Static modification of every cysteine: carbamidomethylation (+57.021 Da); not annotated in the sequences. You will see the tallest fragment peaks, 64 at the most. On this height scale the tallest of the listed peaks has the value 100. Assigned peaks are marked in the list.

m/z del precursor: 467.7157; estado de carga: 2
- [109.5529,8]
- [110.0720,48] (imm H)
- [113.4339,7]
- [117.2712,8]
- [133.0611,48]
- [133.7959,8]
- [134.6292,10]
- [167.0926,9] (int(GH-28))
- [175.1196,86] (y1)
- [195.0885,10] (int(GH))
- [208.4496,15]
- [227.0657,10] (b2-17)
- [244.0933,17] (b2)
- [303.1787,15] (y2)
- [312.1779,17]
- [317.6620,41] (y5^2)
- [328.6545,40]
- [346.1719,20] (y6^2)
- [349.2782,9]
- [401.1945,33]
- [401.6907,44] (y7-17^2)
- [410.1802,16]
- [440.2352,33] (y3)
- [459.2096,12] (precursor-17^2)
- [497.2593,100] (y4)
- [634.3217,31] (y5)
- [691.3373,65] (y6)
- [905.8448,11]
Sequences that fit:
- DQGHGHQR | 0.99
Modified residues: none | Chemical formula: C36H55N17O13 | Theoretical neutral mass: 933.4165 Da | Error: +0.3 ppm | Cleavages seen: 6 of 7 | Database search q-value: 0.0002 | Source protein: Kininogen-1 (KNG1, P01042) | Organism: Homo sapiens | Neutral mass: 933.417 Da | Order not fixed by the main ion series: D1-Q2

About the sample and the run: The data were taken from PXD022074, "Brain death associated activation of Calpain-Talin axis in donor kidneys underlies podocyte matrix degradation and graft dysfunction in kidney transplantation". The sample is from Homo sapiens. Sample details: run type: fraction series; material: kidney cortex biopsy, pooled; fraction: gel slice 07. Proteins were subjected to digestion with trypsin. Instrument: Q Exactive HF.